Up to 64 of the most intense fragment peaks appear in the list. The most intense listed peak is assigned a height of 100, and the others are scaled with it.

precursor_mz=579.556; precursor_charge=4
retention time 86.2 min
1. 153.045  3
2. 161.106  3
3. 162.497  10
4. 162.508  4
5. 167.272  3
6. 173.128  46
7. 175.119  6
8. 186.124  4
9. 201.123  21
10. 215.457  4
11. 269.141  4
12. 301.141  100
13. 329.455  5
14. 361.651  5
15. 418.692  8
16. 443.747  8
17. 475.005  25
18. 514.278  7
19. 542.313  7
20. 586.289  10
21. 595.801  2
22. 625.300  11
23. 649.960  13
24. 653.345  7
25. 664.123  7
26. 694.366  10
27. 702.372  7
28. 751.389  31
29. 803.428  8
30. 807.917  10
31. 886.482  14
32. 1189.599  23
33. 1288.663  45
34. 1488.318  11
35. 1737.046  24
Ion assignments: 886.482 [y7]; 443.747 [y7^2]; 1189.599 [y10]; 1288.663 [y11]; 694.366 [y12^2]; 751.389 [y13^2]; 201.123 [b2]; 586.289 [y10-H2O^2]; 173.128 [a2]
Peptide candidates:
- SLLGNDTLNVVTSDHRPFTTK [fairly confident, 90%]
Modified residues: none | Formula: C100H163N29O34 | Theoretical neutral mass: 2314.1917 Da | Bond coverage: 6 of 20 | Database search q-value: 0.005 | Measured neutral mass: 2314.195 Da

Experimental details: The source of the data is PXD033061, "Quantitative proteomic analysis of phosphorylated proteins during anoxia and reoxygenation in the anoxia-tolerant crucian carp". The sample was obtained from Carassius carassius. Recorded for this sample: material: brain; extract: phosphopeptides (TiO2 enrichment). Protease: trypsin. The mass spectrometer used for acquisition was Q Exactive.